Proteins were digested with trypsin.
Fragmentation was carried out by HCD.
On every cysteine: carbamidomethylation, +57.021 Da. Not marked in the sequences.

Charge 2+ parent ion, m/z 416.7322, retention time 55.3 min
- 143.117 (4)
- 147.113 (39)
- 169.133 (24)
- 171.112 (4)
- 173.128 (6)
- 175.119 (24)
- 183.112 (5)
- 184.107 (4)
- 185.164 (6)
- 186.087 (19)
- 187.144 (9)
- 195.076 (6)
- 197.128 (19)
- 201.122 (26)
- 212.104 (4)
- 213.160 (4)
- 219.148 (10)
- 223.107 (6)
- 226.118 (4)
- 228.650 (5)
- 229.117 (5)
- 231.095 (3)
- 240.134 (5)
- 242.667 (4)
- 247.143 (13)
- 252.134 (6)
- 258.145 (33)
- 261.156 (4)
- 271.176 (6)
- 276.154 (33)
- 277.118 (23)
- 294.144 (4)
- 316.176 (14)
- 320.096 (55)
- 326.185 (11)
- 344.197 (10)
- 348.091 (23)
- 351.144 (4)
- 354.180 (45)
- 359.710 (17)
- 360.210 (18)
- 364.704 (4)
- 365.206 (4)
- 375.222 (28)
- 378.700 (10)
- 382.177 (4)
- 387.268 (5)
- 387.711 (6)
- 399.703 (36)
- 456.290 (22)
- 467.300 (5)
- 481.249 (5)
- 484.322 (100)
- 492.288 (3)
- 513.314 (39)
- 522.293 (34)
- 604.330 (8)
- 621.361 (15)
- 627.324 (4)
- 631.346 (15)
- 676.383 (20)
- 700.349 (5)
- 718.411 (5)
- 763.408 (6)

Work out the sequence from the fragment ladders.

Precursor: m/z 416.7322; charge: 2+; neutral mass: 831.450 Da.

y series | from C-terminus | start H2O + H+ (19.018):
y1 147.113: +128.095 = K
y2 276.154: +129.041 = E
y3 375.222: +99.068 = V
y4 522.293: +147.071 = F
y5 621.361: +99.068 = V
y6 718.411: +97.050 = P
Beyond the last y ion, up to the whole peptide (MH+): 114.05 = N

Sequence matched: NPVFVEK (theoretical mass 831.449 Da).

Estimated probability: 99%
Peak annotations: [(147.113, "y1"), (276.154, "y2"), (375.222, "y3"), (522.293, "y4"), (621.361, "y5"), (718.411, "y6"), (359.710, "y6++"), (212.104, "b2"), (258.145, "y2-H2O"), (604.330, "y5-NH3"), (195.076, "b2-NH3"), (294.144, "b3-NH3"), (184.107, "a2"), (344.197, "internal PVF")]